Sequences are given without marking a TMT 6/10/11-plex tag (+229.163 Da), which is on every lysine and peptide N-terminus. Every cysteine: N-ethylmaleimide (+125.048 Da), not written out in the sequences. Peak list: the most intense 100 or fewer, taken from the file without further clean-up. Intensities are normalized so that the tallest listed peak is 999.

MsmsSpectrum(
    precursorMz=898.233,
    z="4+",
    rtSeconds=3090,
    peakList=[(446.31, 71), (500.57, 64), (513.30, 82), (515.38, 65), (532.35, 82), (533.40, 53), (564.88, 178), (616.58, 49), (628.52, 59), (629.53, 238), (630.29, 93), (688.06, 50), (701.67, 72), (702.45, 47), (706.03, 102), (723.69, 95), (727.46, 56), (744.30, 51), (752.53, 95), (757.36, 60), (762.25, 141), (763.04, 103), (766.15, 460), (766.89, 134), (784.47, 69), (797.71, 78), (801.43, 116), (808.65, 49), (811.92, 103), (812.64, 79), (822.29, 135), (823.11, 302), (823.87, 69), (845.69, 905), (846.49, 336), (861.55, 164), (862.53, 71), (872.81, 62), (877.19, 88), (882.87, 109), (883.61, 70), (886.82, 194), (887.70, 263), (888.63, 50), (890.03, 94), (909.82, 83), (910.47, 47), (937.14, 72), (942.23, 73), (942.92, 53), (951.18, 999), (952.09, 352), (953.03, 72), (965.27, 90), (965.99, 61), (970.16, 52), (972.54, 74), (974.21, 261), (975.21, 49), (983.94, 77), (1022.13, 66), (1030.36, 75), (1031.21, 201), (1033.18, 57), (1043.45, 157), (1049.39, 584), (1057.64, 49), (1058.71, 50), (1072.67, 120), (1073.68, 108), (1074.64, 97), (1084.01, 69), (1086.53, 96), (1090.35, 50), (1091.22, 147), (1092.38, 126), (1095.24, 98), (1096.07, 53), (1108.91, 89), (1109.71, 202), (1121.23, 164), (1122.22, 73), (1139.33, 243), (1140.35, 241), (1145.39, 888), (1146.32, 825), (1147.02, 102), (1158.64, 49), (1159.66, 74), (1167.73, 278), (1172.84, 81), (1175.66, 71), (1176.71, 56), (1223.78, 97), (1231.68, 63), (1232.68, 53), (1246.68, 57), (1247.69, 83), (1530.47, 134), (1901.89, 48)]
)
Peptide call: SEPVKEEGSELEQPFAQATSSVGPDRK (high)
PTMs: only the fixed ones | Elemental formula: C147[13C]12H256N37[15N]3O53 | Theoretical neutral mass: 3588.8880 Da | Explained intensity: 35% | Cleavages seen: 14 of 26 | Residues the ladder does not order: S1-E2, P3-E6, E7-S9, P14-F15, T19-V22, P24-D25, R26-K27
Ions assigned:
  446.31 b2
  532.35 y2
  564.88 b6^2
  629.53 b7^2 or y3-18
  723.69 y12^2
  727.46 y4-17
  744.30 y4
  766.15 b10^2
  784.47 y5-17
  801.43 y5
  845.69 y14^2
  883.61 y6-17
  886.82 b12^2
  909.82 y15^2
  951.18 b13^2
  974.21 y16^2
  1049.39 y25^3
  1057.64 y8-17
  1095.24 y18^2
  1108.91 b16^2
  1172.84 b17^2
  1175.66 y9
  1176.71 y9 13C
  1231.68 y21^2
  1246.68 y10

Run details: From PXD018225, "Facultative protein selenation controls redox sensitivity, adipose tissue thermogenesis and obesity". Taxonomy: Mus musculus. The peptides come from proteins digested with trypsin. Which instrument and fragmentation? LTQ Orbitrap Velos and CID. Fragments were measured at unit resolution, so match them within 0.5 m/z.